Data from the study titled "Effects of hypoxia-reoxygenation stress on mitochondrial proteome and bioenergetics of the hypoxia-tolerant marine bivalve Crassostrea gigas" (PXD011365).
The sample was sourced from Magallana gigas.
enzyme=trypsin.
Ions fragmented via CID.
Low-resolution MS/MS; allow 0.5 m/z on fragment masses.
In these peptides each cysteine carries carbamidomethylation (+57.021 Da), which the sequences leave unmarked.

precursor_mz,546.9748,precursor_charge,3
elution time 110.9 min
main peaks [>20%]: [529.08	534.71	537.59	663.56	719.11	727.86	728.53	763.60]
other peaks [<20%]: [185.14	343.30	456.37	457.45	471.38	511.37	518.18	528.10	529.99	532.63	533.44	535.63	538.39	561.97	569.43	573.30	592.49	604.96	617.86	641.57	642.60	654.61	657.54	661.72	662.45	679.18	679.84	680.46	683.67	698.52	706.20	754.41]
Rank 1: LAEFHTELELLPVK (confidence 99%)
Formula: C77H123N17O22 | Monoisotopic mass: 1637.9029 Da | Cleavages seen: 7 of 13 | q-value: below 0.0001 | Neutral mass: 1637.903 Da
Ion assignments:
- 727.86: y12++
- 763.60: y13++
- 719.11: y12-H2O++
- 663.56: y11++
- 698.52: y6
- 569.43: y5
- 185.14: b2
- 592.49: b10++
- 456.37: y4
- 343.30: y3
- 680.46: y6-H2O
- 754.41: y13-H2O++